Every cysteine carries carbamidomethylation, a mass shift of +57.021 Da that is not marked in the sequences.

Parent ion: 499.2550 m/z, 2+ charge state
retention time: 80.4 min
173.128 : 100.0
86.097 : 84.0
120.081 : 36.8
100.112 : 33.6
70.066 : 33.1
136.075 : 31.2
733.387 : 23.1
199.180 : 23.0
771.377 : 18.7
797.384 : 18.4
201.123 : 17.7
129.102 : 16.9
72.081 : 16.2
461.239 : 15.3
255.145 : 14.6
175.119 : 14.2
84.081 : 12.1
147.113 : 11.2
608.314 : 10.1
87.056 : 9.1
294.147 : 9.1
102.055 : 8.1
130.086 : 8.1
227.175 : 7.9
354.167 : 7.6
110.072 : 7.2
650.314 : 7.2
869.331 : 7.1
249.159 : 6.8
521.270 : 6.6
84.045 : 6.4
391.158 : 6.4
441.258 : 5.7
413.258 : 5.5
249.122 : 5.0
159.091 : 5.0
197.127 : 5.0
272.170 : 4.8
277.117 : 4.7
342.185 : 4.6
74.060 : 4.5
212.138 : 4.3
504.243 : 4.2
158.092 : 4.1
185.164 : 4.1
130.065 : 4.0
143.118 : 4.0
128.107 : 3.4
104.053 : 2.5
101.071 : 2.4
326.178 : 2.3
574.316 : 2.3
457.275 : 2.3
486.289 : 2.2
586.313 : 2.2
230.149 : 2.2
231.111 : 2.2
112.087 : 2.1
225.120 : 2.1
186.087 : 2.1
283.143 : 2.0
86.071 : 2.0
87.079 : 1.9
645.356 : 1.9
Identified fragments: 84.05 (Imm-E-18), 84.08 (Imm-K-17), 86.10 (Imm-L/I), 87.06 (Imm-N), 102.06 (Imm-E), 104.05 (Imm-M), 120.08 (Imm-F), 129.10 (y1-18), 130.09 (y1-17), 147.11 (y1), 173.13 (a2), 201.12 (b2), 230.15 (y2-64), 277.12 (y2-17), 294.15 (y2), 391.16 (internal FEN), 457.28 (y4-64), 504.24 (y4-17), 521.27 (y4), 586.31 (y5-64), 650.31 (y5), 733.39 (y6-64), 797.38 (y6)
Candidate: SIFENLM[Oxidation]K
Probability correct: 0.99
Chemical formula: C44H72N10O14S
Matched intensity: 54%
Cleavages seen: 5 of 7
Precursor neutral mass: 996.495 Da
Order not fixed by the main ion series: S1-I2, N5-L6

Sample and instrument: organism=Mus musculus. The study asks how Anks3 mediates cilia-dependent polycystin signaling in the kidney. Anks3 was immunoprecipitated from primary kidney cell cultures of an inducible Pkd1 conditional mouse line, with (Pkd1 knockout) or without (wild type) in vitro doxycycline induction, three mice each. The Anks3 interactors and phosphorylation changes were compared by label-free proteomics. The sample: strain: Pkd1 flox/flox; Pax8rtTA; TetOCre; material: primary kidney cell culture; extract: anti-Anks3 immunoprecipitate, 75 kDa gel band. The digesting enzyme was trypsin. The instrument was Q Exactive Plus.